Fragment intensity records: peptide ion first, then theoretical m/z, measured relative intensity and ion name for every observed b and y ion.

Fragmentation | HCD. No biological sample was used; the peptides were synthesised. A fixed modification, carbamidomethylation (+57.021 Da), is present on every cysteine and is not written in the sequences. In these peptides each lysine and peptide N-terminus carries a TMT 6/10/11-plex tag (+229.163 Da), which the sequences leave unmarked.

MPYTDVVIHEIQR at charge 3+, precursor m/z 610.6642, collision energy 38
mass_to_charge 175.12; y 0.26; id y1
mass_to_charge 303.18; y 0.08; id y2
mass_to_charge 341.69; y 0.75; id y5++
mass_to_charge 361.21; y 0.67; id b1
mass_to_charge 398.23; y 0.16; id y6++
mass_to_charge 416.26; y 0.32; id y3
mass_to_charge 447.76; y 0.05; id y7++
mass_to_charge 458.26; y 0.06; id b2
mass_to_charge 497.30; y 0.03; id y8++
mass_to_charge 545.30; y 0.53; id y4
mass_to_charge 605.33; y 0.02; id y10++
mass_to_charge 621.33; y 0.24; id b3
mass_to_charge 643.34; y 0.02; id b9++
mass_to_charge 682.36; y 0.83; id y5
mass_to_charge 707.87; y 0.02; id b10++
mass_to_charge 722.37; y 0.07; id b4
mass_to_charge 735.39; y 0.02; id y12++
mass_to_charge 795.45; y 0.51; id y6
mass_to_charge 837.40; y 1.00; id b5
mass_to_charge 894.52; y 0.20; id y7
mass_to_charge 936.47; y 0.34; id b6
mass_to_charge 993.58; y 0.03; id y8
mass_to_charge 1035.54; y 0.17; id b7
mass_to_charge 1108.61; y 0.03; id y9
mass_to_charge 1148.62; y 0.05; id b8
mass_to_charge 1209.66; y 0.02; id y10

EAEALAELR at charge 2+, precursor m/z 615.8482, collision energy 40
mass_to_charge 175.12; y 0.79; id y1
mass_to_charge 288.20; y 1.00; id y2
mass_to_charge 359.21; y 0.29; id b1
mass_to_charge 417.25; y 0.02; id y3
mass_to_charge 430.25; y 0.12; id b2
mass_to_charge 488.28; y 0.05; id y4
mass_to_charge 559.29; y 0.26; id b3
mass_to_charge 601.37; y 0.02; id y5
mass_to_charge 630.33; y 0.40; id b4
mass_to_charge 672.40; y 0.07; id y6
mass_to_charge 743.41; y 0.21; id b5
mass_to_charge 814.45; y 0.14; id b6
mass_to_charge 872.48; y 0.05; id y8
mass_to_charge 943.49; y 0.07; id b7

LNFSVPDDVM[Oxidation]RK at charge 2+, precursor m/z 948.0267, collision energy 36
mass_to_charge 343.25; y 0.61; id b1
mass_to_charge 376.28; y 0.48; id y1
mass_to_charge 457.30; y 0.57; id b2
mass_to_charge 532.38; y 0.11; id y2
mass_to_charge 604.37; y 0.37; id b3
mass_to_charge 691.40; y 0.98; id b4
mass_to_charge 790.47; y 1.00; id b5
mass_to_charge 893.51; y 0.17; id y5
mass_to_charge 1002.55; y 0.52; id b7
mass_to_charge 1105.59; y 0.17; id y7
mass_to_charge 1117.57; y 0.57; id b8
mass_to_charge 1204.66; y 0.07; id y8
mass_to_charge 1216.64; y 0.07; id b9
mass_to_charge 1291.69; y 0.09; id y9
mass_to_charge 1438.76; y 0.07; id y10
mass_to_charge 1552.80; y 0.07; id y11

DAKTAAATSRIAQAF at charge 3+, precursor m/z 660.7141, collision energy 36
mass_to_charge 166.09; y 0.77; id y1
mass_to_charge 237.12; y 0.48; id y2
mass_to_charge 345.20; y 0.95; id b1
mass_to_charge 387.25; y 0.38; id b3++
mass_to_charge 416.23; y 0.20; id b2
mass_to_charge 437.77; y 0.62; id b4++
mass_to_charge 473.29; y 1.00; id b5++
mass_to_charge 508.81; y 0.79; id b6++
mass_to_charge 544.33; y 0.82; id b7++
mass_to_charge 594.85; y 0.57; id b8++
mass_to_charge 638.37; y 0.38; id b9++
mass_to_charge 792.44; y 0.21; id y7
mass_to_charge 818.47; y 0.69; id y14++
mass_to_charge 893.48; y 0.30; id y8
mass_to_charge 964.52; y 0.38; id y9
mass_to_charge 1035.56; y 0.49; id y10
mass_to_charge 1106.60; y 0.30; id y11

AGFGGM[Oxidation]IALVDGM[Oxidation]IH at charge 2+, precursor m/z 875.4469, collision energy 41
mass_to_charge 156.08; y 1.00; id y1
mass_to_charge 269.16; y 0.16; id y2
mass_to_charge 301.21; y 0.09; id b1
mass_to_charge 358.23; y 0.09; id b2
mass_to_charge 416.20; y 0.01; id y3
mass_to_charge 473.22; y 0.03; id y4
mass_to_charge 505.30; y 0.08; id b3
mass_to_charge 562.32; y 0.05; id b4
mass_to_charge 588.24; y 0.01; id y5
mass_to_charge 619.34; y 0.17; id b5
mass_to_charge 623.30; y 0.02; id y12++
mass_to_charge 766.38; y 0.19; id b6
mass_to_charge 879.46; y 0.04; id b7
mass_to_charge 950.50; y 0.07; id b8
mass_to_charge 1063.58; y 0.03; id b9

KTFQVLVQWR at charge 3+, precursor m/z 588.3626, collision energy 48
mass_to_charge 175.12; y 0.61; id y1
mass_to_charge 294.22; y 0.11; id b1++
mass_to_charge 344.74; y 0.22; id b2++
mass_to_charge 361.20; y 0.13; id y2
mass_to_charge 418.28; y 0.48; id b3++
mass_to_charge 482.31; y 1.00; id b4++
mass_to_charge 489.26; y 0.09; id y3
mass_to_charge 531.84; y 0.21; id b5++
mass_to_charge 587.43; y 0.11; id b1
mass_to_charge 588.33; y 0.10; id y4
mass_to_charge 688.48; y 0.05; id b2
mass_to_charge 701.41; y 0.11; id y5
mass_to_charge 800.48; y 0.05; id y6
mass_to_charge 835.54; y 0.08; id b3
mass_to_charge 928.54; y 0.03; id y7
mass_to_charge 963.60; y 0.13; id b4
mass_to_charge 1062.67; y 0.03; id b5
mass_to_charge 1075.60; y 0.04; id y8
mass_to_charge 1176.65; y 0.04; id y9

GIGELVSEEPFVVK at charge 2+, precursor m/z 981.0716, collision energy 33
mass_to_charge 287.19; y 0.26; id b1
mass_to_charge 376.28; y 1.00; id y1
mass_to_charge 400.28; y 0.28; id b2
mass_to_charge 457.30; y 0.12; id b3
mass_to_charge 475.34; y 0.62; id y2
mass_to_charge 574.41; y 0.28; id y3
mass_to_charge 586.34; y 0.77; id b4
mass_to_charge 699.42; y 0.69; id b5
mass_to_charge 721.48; y 0.05; id y4
mass_to_charge 798.49; y 0.64; id b6
mass_to_charge 818.53; y 0.86; id y5
mass_to_charge 885.52; y 0.22; id b7
mass_to_charge 947.58; y 0.17; id y6
mass_to_charge 1014.57; y 0.33; id b8
mass_to_charge 1076.62; y 0.09; id y7
mass_to_charge 1143.61; y 0.63; id b9
mass_to_charge 1163.65; y 0.38; id y8
mass_to_charge 1240.66; y 0.04; id b10
mass_to_charge 1262.72; y 0.13; id y9
mass_to_charge 1375.80; y 0.08; id y10
mass_to_charge 1387.73; y 0.15; id b11
mass_to_charge 1486.80; y 0.09; id b12
mass_to_charge 1561.87; y 0.08; id y12
mass_to_charge 1585.87; y 0.09; id b13
mass_to_charge 1674.95; y 0.01; id y13

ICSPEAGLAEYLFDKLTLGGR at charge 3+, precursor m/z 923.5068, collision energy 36
mass_to_charge 175.12; y 0.12; id y1
mass_to_charge 232.14; y 0.03; id y2
mass_to_charge 289.16; y 0.12; id y3
mass_to_charge 343.25; y 0.31; id b1
mass_to_charge 402.25; y 0.09; id y4
mass_to_charge 487.32; y 1.00; id y7++
mass_to_charge 503.29; y 0.32; id y5
mass_to_charge 544.83; y 0.06; id y8++
mass_to_charge 590.32; y 0.29; id b3
mass_to_charge 616.38; y 0.09; id y6
mass_to_charge 618.37; y 0.10; id y9++
mass_to_charge 674.91; y 0.07; id y10++
mass_to_charge 756.44; y 0.25; id y11++
mass_to_charge 816.41; y 0.20; id b5
mass_to_charge 820.96; y 0.07; id y12++
mass_to_charge 856.48; y 0.11; id y13++
mass_to_charge 887.45; y 0.15; id b6
mass_to_charge 913.02; y 0.04; id y14++
mass_to_charge 941.54; y 0.09; id y15++
mass_to_charge 944.47; y 0.48; id b7
mass_to_charge 973.64; y 0.22; id y7
mass_to_charge 977.05; y 0.16; id y16++
mass_to_charge 1041.58; y 0.03; id y17++
mass_to_charge 1057.55; y 0.17; id b8
mass_to_charge 1077.07; y 0.11; id b15++
mass_to_charge 1088.66; y 0.13; id y8
mass_to_charge 1090.10; y 0.33; id y18++
mass_to_charge 1128.59; y 0.13; id b9
mass_to_charge 1133.62; y 0.21; id y19++
mass_to_charge 1184.14; y 0.07; id b17++
mass_to_charge 1213.63; y 0.39; id y20++
mass_to_charge 1235.73; y 0.23; id y9
mass_to_charge 1240.68; y 0.04; id b18++
mass_to_charge 1257.63; y 0.27; id b10
mass_to_charge 1269.19; y 0.04; id b19++
mass_to_charge 1297.70; y 0.17; id b20++
mass_to_charge 1348.81; y 0.14; id y10
mass_to_charge 1420.70; y 0.06; id b11
mass_to_charge 1511.88; y 0.07; id y11
mass_to_charge 1533.78; y 0.03; id b12
mass_to_charge 1640.92; y 0.07; id y12
mass_to_charge 1711.96; y 0.06; id y13
mass_to_charge 1795.88; y 0.12; id b14
mass_to_charge 1882.06; y 0.03; id y15